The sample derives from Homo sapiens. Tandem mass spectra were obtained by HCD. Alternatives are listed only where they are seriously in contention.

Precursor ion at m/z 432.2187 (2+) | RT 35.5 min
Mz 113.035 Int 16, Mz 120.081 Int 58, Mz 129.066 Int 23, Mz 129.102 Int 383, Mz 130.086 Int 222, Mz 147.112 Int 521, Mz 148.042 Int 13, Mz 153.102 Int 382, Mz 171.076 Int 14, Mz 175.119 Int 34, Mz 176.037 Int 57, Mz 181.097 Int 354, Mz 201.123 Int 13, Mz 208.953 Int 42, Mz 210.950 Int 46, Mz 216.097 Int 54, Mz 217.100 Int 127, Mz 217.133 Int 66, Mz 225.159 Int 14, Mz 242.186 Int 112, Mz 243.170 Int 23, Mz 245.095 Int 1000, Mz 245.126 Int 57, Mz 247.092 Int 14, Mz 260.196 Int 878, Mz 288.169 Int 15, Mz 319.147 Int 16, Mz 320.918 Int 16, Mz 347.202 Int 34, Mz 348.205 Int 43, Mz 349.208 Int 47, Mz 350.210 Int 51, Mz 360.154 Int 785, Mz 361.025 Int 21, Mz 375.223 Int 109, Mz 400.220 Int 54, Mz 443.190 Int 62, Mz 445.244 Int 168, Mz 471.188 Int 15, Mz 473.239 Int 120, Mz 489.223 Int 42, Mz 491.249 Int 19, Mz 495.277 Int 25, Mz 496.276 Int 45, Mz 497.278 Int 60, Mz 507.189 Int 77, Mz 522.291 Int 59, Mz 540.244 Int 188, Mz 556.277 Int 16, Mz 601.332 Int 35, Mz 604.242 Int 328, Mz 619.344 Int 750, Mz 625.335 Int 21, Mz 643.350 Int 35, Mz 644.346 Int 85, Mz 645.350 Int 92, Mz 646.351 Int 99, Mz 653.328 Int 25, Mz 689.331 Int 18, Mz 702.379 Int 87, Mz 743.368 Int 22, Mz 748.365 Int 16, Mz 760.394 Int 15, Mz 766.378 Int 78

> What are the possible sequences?
PM(ox)PFDIK
P(correct): 99%

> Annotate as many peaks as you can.
120.08 [immonium F], 129.10 [y1-H2O], 130.09 [y1-NH3], 147.11 [y1], 181.10 [b2-CH4SO], 217.10 [a2], 217.13 [PF-CO internal], 242.19 [y2-H2O], 243.17 [y2-NH3], 245.10 [b2], 245.13 [PF internal], 260.20 [y2], 360.15 [PFD internal], 375.22 [y3], 400.22 [p-CH4SO^2], 473.24 [PFDI internal], 507.19 [M(ox)PFD internal], 522.29 [y4], 540.24 [b5-CH4SO], 601.33 [y5-H2O], 604.24 [b5], 619.34 [y5], 653.33 [b6-CH4SO], 702.38 [y6-CH4SO], 748.37 [y6-H2O], 766.38 [y6]